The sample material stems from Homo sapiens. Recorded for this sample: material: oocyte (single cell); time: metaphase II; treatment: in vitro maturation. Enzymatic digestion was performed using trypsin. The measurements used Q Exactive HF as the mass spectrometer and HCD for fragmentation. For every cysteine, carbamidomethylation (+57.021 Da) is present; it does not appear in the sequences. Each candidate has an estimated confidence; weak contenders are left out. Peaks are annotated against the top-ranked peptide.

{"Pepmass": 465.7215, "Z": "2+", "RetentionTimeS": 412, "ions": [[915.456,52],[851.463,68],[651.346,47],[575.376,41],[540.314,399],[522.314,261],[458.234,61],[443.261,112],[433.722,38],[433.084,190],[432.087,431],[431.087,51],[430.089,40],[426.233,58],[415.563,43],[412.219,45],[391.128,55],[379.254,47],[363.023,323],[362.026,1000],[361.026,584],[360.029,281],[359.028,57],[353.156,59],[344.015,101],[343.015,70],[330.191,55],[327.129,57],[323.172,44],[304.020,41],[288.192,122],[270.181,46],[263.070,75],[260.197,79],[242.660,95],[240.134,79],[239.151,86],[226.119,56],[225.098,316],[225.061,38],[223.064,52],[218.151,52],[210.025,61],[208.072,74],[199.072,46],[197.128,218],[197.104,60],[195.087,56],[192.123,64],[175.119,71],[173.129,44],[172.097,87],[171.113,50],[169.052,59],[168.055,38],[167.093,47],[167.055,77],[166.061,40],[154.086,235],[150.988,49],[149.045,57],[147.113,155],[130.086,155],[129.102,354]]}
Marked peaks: 147.11 is y1 | 218.15 is y2 | 443.26 is y4 | 540.31 is y5 | 263.07 is b2 | 391.13 is b3 | 129.10 is y1-H2O | 130.09 is y1-NH3 | 426.23 is y4-NH3 | 651.35 is y6-NH3 | 199.07 is b2-CH4SO | 327.13 is b3-CH4SO | 433.72 is precursor-CH4SO^2+
ID: M(ox)DQPPQAK (prob. 90%)
Modified residues: oxidation on M1 | Molecular formula: C38H63N11O14S | Theoretical neutral mass: 929.4277 Da | Error: +0.8 ppm | Explained intensity: 20% | Cleavages seen: 5 of 7 | Source protein: Heat shock 70 kDa protein 4 (HSPA4, P34932) | Taxon: Homo sapiens | Neutral mass: 929.428 Da